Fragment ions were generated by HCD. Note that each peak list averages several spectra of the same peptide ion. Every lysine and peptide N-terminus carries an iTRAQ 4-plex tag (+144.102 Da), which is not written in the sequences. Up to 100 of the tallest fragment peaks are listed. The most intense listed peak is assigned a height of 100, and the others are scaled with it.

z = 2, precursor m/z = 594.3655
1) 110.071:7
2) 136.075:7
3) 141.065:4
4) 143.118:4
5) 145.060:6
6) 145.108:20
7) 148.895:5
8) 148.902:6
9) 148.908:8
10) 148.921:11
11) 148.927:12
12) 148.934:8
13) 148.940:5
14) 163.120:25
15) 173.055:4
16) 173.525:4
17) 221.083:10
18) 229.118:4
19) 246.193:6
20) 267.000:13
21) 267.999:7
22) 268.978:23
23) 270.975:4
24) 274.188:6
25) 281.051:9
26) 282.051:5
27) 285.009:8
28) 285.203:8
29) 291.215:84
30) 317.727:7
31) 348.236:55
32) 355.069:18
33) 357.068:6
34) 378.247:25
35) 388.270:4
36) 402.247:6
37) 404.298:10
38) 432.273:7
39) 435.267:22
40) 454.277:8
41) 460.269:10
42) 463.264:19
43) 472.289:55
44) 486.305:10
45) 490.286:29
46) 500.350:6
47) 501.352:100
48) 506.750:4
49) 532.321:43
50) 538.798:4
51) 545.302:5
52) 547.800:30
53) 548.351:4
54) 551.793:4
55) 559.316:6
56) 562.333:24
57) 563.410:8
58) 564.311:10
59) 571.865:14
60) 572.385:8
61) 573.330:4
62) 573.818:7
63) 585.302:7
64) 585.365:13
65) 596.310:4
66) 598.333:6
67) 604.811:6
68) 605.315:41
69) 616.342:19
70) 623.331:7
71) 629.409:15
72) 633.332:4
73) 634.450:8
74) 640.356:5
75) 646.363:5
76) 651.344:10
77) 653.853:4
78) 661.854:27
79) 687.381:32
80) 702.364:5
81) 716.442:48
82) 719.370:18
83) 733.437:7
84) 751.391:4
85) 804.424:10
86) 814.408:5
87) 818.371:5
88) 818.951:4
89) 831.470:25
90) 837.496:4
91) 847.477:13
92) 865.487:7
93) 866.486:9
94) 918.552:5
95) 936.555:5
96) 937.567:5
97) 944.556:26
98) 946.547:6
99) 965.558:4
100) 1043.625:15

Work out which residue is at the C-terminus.
Lysine (K).

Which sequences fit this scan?
VLDSGAPIK - firm

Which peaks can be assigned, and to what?
291.215 = y1+, 404.298 = y2+, 501.352 = y3+, 572.385 = y4+, 629.409 = y5+, 716.442 = y6+, 831.470 = y7+, 944.556 = y8+, 472.289 = b3+, 559.316 = b4+, 616.342 = b5+, 687.381 = b6+, 274.188 = y1-NH3+, 454.277 = b3-H2O+, 598.333 = b5-H2O+, 585.365 = parent-H2O++, 145.108 = whole tag